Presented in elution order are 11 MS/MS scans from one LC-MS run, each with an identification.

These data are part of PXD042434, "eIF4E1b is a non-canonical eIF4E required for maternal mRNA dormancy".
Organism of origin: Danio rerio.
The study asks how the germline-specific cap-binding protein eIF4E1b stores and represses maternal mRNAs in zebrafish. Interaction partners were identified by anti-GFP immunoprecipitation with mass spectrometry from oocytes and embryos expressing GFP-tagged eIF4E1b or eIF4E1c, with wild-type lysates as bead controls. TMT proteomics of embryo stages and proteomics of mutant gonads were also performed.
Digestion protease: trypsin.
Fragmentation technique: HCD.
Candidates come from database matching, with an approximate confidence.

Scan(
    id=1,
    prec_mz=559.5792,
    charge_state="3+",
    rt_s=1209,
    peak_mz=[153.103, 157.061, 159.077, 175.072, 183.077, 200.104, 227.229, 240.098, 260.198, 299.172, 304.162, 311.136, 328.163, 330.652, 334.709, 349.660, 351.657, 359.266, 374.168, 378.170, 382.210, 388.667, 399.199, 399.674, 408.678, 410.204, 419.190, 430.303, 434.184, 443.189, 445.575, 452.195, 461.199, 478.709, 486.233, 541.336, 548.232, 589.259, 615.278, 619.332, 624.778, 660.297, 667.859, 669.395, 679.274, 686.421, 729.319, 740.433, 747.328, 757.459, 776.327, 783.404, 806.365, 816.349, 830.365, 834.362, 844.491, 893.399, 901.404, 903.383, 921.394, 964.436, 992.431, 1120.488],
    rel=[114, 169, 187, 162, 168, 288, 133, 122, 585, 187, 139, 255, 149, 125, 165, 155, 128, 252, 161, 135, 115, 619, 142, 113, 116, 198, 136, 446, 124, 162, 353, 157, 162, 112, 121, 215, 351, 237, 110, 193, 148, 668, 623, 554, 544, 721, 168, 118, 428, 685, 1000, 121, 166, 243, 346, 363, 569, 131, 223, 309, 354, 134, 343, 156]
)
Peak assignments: 304.162 y2, 349.660 b7-18(2+), 378.170 b8-18(2+), 388.667 y6(2+), 419.190 y3, 548.232 y4, 615.278 b6, 679.274 y5, 776.327 y6, 830.365 b9, 901.404 b10
Top hit: KGDGEQTGGAPMEDRE
ID confidence: fairly confident, 90%
PTMs: none
Intensity explained: 22%
Protein match: T-complex protein 1 subunit gamma (cct3, Q8JHI7)

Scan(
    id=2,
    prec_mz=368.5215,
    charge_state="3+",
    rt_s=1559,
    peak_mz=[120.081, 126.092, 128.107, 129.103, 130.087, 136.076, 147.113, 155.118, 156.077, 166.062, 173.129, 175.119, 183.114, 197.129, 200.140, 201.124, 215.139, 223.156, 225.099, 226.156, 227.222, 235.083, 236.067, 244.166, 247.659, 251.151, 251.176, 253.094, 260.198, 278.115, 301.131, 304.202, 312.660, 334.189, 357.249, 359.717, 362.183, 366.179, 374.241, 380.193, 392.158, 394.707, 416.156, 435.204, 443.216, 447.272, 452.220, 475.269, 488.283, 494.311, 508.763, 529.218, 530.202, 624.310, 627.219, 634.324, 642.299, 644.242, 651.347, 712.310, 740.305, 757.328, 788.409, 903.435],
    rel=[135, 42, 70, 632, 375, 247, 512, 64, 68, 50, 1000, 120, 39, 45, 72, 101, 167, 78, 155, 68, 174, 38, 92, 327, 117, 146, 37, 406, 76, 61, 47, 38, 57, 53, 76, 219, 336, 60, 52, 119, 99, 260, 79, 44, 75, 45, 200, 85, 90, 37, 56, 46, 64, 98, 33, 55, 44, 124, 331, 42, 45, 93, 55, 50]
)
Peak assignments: 129.103 y1-18, 130.087 y1-17, 136.076 imm. Y, 147.113 y1, 173.129 a2, 183.114 b2-18, 201.124 b2, 225.099 int DH-28, 253.094 int DH, 260.198 y2, 278.115 int YN, 301.131 int HY, 366.179 int LDH, 374.241 y3, 392.158 int YNN, 394.707 y6(2+), 416.156 int DHY, 435.204 b4-18, 443.216 y7-18(2+), 452.220 y7(2+), 488.283 y4, 508.763 y8(2+), 529.218 int HYNN, 530.202 int DHYN, 634.324 y5-17, 651.347 y5, 712.310 b6-18, 788.409 y6, 903.435 y7
Top hit: SLDHYNNLK
ID confidence: confident, 99%
PTMs: none
Intensity explained: 61%

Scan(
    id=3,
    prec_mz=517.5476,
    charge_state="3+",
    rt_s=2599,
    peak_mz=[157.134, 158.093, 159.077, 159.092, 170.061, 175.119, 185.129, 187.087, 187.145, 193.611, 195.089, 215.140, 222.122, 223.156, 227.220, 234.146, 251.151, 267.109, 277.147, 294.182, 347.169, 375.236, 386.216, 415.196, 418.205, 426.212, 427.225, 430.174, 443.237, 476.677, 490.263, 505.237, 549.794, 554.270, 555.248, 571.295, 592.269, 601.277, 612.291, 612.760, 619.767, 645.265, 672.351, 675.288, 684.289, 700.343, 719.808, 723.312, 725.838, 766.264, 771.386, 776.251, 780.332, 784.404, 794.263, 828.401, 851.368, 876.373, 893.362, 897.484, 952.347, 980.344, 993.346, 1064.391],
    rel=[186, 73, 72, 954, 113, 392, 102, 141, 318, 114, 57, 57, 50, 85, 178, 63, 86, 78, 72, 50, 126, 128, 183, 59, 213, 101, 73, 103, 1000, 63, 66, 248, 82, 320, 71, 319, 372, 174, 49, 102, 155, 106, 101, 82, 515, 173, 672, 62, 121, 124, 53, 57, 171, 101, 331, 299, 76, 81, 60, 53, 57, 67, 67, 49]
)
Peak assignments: 158.093 y1-17, 159.092 imm. W, 175.119 y1, 193.611 y3(2+), 222.122 y4(2+), 386.216 y3, 426.212 y4-17, 430.174 b3, 443.237 y4, 554.270 y5-17, 571.295 y5, 645.265 b6, 766.264 a7, 776.251 b7-18, 794.263 b7, 952.347 a8, 980.344 b8
Top hit: YEHGTGC[+45.9877]WQGPNR
ID confidence: fairly confident, 90%
Protein match: Glucosidase 2 subunit beta (prkcsh, A0A8M2BBI5)

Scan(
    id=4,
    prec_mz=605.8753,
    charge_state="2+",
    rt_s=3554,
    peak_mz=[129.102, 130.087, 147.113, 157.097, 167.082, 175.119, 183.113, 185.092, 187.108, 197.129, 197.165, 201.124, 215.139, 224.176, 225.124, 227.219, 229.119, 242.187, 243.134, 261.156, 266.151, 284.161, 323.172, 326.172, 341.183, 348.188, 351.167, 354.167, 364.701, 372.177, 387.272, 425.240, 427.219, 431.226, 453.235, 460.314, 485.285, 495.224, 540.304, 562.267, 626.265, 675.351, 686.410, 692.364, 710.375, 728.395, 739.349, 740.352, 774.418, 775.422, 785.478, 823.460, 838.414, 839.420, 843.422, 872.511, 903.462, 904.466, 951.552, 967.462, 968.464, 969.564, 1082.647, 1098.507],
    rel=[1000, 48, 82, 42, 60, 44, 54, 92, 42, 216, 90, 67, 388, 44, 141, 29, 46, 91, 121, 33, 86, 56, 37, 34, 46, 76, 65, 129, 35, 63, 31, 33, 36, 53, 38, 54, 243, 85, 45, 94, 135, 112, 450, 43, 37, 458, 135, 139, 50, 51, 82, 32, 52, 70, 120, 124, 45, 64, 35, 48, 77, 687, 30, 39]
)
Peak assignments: 129.102 y1-18, 130.087 y1-17, 147.113 y1, 224.176 b2-18, 242.187 b2, 266.151 int PSV-18, 284.161 int PSV, 326.172 int VPE, 427.219 int PESL, 460.314 y4, 485.285 y9(2+), 540.304 int PESLL, 686.410 y6, 785.478 y7, 872.511 y8, 951.552 b9, 969.564 y9, 1082.647 y10
Top hit: KIPSVPESLLK
ID confidence: confident, 99%
PTMs: none
Intensity explained: 45%
Protein match: Large ribosomal subunit protein uL30 (rpl7, Q6Q417)
Likely interfering peptide: ELEVLMM[Oxidation]SNK, 2+, precursor 605.30. Ions: 243.134 b2, 261.156 y2, 348.188 y3, 372.177 b3, 495.224 y4, 626.265 y5, 739.349 y6, 838.414 y7, 967.462 y8

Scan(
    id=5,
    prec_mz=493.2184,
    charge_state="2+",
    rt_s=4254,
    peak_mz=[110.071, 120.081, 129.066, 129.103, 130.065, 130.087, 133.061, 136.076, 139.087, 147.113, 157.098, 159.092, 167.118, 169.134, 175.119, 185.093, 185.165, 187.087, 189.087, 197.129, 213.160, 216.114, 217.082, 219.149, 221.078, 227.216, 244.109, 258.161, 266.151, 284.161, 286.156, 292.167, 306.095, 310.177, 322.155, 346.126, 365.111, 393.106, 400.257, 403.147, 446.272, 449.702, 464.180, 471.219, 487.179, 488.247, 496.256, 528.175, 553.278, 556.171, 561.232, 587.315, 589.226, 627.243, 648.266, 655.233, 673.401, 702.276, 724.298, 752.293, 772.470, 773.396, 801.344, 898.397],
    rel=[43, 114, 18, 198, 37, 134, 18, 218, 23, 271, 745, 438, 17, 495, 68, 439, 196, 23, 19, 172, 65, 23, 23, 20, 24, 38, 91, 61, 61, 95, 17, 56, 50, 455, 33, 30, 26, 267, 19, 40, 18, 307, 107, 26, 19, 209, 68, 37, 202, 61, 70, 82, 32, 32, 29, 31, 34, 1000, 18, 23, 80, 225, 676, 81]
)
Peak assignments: 129.103 y1-18, 130.087 y1-17, 136.076 imm. Y, 147.113 y1, 157.098 a2, 159.092 imm. W, 169.134 int PV-28, 185.093 b2, 197.129 int PV, 216.114 int GW-28, 244.109 int GW, 266.151 b3-18, 284.161 b3, 292.167 y2-18, 306.095 int VC[+45.9877]G, 310.177 y2, 346.126 int PVC[+45.9877], 393.106 int C[+45.9877]GW, 403.147 int PVC[+45.9877]G, 449.702 y7(2+), 496.256 y3, 553.278 y4, 556.171 int C[+45.9877]GWY, 589.226 int PVC[+45.9877]GW, 702.276 y5, 752.293 int PVC[+45.9877]GWY, 801.344 y6, 898.397 y7
Top hit: SPVC[+45.9877]GWYK
ID confidence: fairly confident, 90%
Protein match: Protein kinase C (prkcaa, A0A8M9PM31)

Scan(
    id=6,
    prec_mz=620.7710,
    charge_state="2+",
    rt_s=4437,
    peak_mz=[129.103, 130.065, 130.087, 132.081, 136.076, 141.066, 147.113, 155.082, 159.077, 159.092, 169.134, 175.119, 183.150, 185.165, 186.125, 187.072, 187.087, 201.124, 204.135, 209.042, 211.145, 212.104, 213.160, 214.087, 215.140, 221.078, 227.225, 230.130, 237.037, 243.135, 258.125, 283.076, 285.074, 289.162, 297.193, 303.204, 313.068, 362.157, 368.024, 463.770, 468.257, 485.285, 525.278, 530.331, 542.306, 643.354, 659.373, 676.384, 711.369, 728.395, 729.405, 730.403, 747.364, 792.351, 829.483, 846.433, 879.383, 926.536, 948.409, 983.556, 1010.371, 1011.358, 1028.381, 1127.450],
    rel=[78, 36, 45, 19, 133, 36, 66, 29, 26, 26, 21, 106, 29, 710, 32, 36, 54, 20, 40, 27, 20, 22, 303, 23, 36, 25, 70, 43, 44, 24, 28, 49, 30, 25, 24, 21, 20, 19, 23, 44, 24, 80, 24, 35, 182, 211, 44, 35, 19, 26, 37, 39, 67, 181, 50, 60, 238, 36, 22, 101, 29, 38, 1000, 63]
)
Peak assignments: 141.066 int TG-18, 155.082 int GP, 159.077 int TG, 175.119 y1, 185.165 a2, 209.042 int C[+45.9877]S-28, 213.160 b2, 237.037 int C[+45.9877]S, 289.162 y2, 362.157 b3, 468.257 y4-17, 485.285 y4, 525.278 y5-17, 542.306 y5, 643.354 y6, 792.351 y7, 879.383 y8, 1010.371 y9-18, 1011.358 y9-17, 1028.381 y9, 1127.450 y10
Top hit: LVC[+45.9877]SC[+45.9877]TGPVNR
ID confidence: fairly confident, 90%
Protein match: Uncharacterized protein LOC767682 (sb:cb283, Q08CQ0)
Likely interfering peptide: AWGPGLEGGIVGK, 2+, precursor 620.84. Ions: 147.113 y1, 204.135 y2, 258.125 b2, 303.204 y3, 530.331 y6, 659.373 y7, 829.483 y9, 926.536 y10, 983.556 y11

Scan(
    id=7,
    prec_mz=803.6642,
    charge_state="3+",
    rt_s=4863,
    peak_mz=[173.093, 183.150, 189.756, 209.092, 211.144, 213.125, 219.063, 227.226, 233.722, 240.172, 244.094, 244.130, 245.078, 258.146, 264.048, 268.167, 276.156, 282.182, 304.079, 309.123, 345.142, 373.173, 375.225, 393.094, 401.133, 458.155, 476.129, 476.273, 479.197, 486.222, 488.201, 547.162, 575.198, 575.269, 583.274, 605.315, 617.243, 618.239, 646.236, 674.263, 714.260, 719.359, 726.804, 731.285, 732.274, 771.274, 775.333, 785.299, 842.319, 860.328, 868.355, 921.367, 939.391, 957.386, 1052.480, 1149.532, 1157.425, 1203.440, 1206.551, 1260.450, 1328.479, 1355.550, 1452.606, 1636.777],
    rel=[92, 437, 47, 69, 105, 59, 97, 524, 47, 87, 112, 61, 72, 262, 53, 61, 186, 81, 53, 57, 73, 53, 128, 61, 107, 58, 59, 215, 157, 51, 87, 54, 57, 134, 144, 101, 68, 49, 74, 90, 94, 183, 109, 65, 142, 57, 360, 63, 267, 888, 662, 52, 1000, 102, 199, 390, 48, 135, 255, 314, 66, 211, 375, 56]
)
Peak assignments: 183.150 int PI-28, 211.144 int PI, 244.094 int NE, 244.130 b2, 245.078 int ED, 258.146 y2-18, 264.048 int C[+45.9877]N, 268.167 int GPI, 276.156 y2, 282.182 int PIA, 304.079 int PC[+45.9877]G, 309.123 b5(2+), 345.142 int NET, 373.173 b3, 375.225 y3, 393.094 int C[+45.9877]NE, 401.133 int GPPC[+45.9877], 476.273 y4, 479.197 b9(2+), 488.201 b4, 575.269 y10(2+), 605.315 y5, 617.243 b5, 674.263 int PIAC[+45.9877]NE, 714.260 b6-18, 719.359 y6, 726.804 y13(2+), 732.274 b6, 775.333 y14(2+), 785.299 b7-18, 842.319 b8-18, 860.328 b8, 868.355 y7, 939.391 y8, 957.386 b9, 1052.480 y9, 1149.532 y10, 1203.440 b11, 1206.551 y11, 1260.450 b12, 1355.550 y12, 1452.606 y13
Top hit: DKEDEDAGPPC[+45.9877]GPIAC[+45.9877]NETVEK
ID confidence: fairly confident, 90%
Protein match: Proteasome activator complex subunit 1 (psme1, Q9PTH5)

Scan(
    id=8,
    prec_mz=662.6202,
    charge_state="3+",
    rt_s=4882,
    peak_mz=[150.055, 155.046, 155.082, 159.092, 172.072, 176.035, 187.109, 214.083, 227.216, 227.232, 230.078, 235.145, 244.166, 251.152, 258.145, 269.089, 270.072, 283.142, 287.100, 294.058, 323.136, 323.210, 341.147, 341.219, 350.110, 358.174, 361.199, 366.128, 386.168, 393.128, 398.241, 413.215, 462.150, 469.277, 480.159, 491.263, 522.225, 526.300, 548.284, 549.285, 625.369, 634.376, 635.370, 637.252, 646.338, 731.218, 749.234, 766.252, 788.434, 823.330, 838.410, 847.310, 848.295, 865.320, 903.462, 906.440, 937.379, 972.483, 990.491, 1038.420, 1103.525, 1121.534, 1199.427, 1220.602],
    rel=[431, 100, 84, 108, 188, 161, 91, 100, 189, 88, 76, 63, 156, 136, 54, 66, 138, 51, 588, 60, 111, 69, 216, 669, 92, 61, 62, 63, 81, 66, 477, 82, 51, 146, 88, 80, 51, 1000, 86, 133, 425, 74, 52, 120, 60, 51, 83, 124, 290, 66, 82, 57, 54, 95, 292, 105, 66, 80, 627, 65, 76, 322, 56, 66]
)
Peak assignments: 155.046 b2-17, 155.082 int GP, 172.072 b2, 187.109 int VS, 230.078 int ND, 235.145 y5(2+), 244.166 y2, 269.089 b3-18, 270.072 b3-17, 283.142 int GAGP, 287.100 b3, 294.058 int SGC[+45.9877], 323.210 y3-18, 341.219 y3, 358.174 a4, 366.128 int SDY, 386.168 b4, 393.128 int SGC[+45.9877]V, 398.241 y4, 469.277 y5, 526.300 y6, 625.369 y7, 766.252 b8, 788.434 y8, 847.310 b9-18, 848.295 b9-17, 865.320 b9, 903.462 y9, 972.483 y10-18, 990.491 y10, 1103.525 y11-18, 1121.534 y11, 1220.602 y12
Top hit: GNDVSSGC[+45.9877]VMSDYVGAGPPK
ID confidence: fairly confident, 90%
Protein match: Phosphatidylethanolamine binding protein (pebp1, Q6NYS4)

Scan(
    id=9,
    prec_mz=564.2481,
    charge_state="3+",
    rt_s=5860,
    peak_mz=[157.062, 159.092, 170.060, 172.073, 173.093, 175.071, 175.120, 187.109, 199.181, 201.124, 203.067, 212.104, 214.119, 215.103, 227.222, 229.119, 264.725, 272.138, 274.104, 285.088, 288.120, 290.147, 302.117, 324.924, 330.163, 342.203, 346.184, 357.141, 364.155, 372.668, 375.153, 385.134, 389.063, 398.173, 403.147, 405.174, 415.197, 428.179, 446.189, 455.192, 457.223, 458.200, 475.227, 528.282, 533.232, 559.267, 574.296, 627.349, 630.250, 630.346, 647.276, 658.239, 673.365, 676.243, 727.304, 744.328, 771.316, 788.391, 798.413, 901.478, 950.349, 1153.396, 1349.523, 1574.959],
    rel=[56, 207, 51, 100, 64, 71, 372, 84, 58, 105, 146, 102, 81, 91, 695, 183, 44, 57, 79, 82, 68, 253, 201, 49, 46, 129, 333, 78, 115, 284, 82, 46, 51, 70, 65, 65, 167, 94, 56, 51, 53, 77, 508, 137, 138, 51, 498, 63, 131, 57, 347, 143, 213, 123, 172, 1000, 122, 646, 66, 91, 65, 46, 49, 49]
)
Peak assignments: 159.092 imm. W, 175.120 y1, 272.138 y2-18, 290.147 y2, 302.117 b2, 342.203 int DLL, 364.155 y6-17(2+), 372.668 y6(2+), 405.174 y3, 415.197 b3, 455.192 int PNQD, 528.282 b4, 533.232 y4, 627.349 b5, 630.250 y5-17, 647.276 y5, 727.304 y6-17, 744.328 y6, 798.413 b7, 950.349 y8
Top hit: WDLLVNGC[+45.9877]PNQDDR
ID confidence: fairly confident, 90%

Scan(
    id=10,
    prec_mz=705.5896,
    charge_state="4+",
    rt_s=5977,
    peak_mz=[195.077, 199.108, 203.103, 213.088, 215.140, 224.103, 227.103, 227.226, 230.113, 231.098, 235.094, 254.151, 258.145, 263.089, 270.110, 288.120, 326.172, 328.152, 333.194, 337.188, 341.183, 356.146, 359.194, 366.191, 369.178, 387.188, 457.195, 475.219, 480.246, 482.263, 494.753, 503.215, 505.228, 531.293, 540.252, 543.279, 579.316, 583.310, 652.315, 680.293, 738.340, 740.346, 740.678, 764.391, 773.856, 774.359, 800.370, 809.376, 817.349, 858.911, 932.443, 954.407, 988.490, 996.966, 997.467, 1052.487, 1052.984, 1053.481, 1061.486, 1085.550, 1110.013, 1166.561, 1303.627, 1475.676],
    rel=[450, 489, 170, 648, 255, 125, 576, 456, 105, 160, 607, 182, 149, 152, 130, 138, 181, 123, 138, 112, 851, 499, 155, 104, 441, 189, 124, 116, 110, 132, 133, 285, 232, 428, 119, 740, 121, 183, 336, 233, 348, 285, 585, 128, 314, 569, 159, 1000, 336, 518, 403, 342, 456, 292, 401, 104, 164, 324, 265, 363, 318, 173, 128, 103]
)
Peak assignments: 199.108 int TP, 203.103 a2, 213.088 b2-18, 215.140 int IT, 227.103 int PE, 231.098 b2, 258.145 int TGV, 270.110 b3-18, 288.120 b3, 328.152 int TPE, 333.194 y2, 356.146 int PEE, 359.194 a4, 369.178 b4-18, 387.188 b4, 457.195 int TPEE, 482.263 b5-18, 503.215 int PEEF, 505.228 int EEFV, 531.293 y4, 583.310 b6-18, 652.315 y10(2+), 680.293 y5, 738.340 y12(2+), 740.346 y19(3+), 740.678 y19(3+) isotope, 773.856 y13(2+), 774.359 y13(2+) isotope, 800.370 y14-18(2+), 809.376 y14(2+), 817.349 y6, 858.911 y15(2+), 932.443 y16(2+), 954.407 y7, 996.966 y17(2+), 997.467 y17(2+) isotope, 1052.487 y18-18(2+), 1052.984 y18-17(2+), 1053.481 y8, 1061.486 y18(2+), 1110.013 y19(2+), 1166.561 y9, 1303.627 y10, 1475.676 y12
Top hit: ETGVITPEEFVAAGDHLVHHC[+45.9877]PTWK
ID confidence: fairly confident, 90%
Protein match: Ubiquitin-like-conjugating enzyme ATG3 (atg3, Q6PFS7)

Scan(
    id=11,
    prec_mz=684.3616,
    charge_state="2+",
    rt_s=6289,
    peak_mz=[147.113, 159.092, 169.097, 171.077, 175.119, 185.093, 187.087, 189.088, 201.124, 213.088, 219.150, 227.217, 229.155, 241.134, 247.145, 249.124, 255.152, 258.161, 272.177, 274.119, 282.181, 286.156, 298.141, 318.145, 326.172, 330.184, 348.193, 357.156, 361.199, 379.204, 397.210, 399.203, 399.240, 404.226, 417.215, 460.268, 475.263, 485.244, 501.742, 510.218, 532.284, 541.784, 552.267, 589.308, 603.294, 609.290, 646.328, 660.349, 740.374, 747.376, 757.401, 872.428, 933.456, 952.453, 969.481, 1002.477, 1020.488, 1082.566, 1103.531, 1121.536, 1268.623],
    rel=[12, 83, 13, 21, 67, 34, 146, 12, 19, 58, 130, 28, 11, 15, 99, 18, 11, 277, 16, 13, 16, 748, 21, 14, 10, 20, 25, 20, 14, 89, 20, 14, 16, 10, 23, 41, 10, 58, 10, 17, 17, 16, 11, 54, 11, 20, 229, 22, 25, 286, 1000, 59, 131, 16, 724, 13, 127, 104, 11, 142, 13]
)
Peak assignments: 159.092 imm. W, 169.097 int PA, 175.119 y1, 185.093 int PD-28, 213.088 int PD, 258.161 a2, 286.156 b2, 298.141 int PAE, 326.172 int IPD, 361.199 y2, 379.204 y6(2+), 397.210 int PAEV, 399.240 b3, 460.268 y3, 485.244 y8(2+), 510.218 int PDPAE, 541.784 y9(2+), 589.308 y4, 609.290 int PDPAEV, 660.349 y5, 740.374 y6-17, 757.401 y6, 872.428 y7, 952.453 y8-17, 969.481 y8, 1082.566 y9
Top hit: VWIPDPAEVWR
ID confidence: confident, 99%
PTMs: none
Intensity explained: 68%
Protein match: Unconventional myosin-Va isoform X2 (myo5ab, A0A8M3API9)
Likely interfering peptide: VFTSWTGGGAAASR, 2+, precursor 684.34. Ions: 247.145 b2, 348.193 b3, 404.226 y4, 475.263 y5, 532.284 y6, 646.328 y8, 747.376 y9, 933.456 y10, 1020.488 y11, 1121.536 y12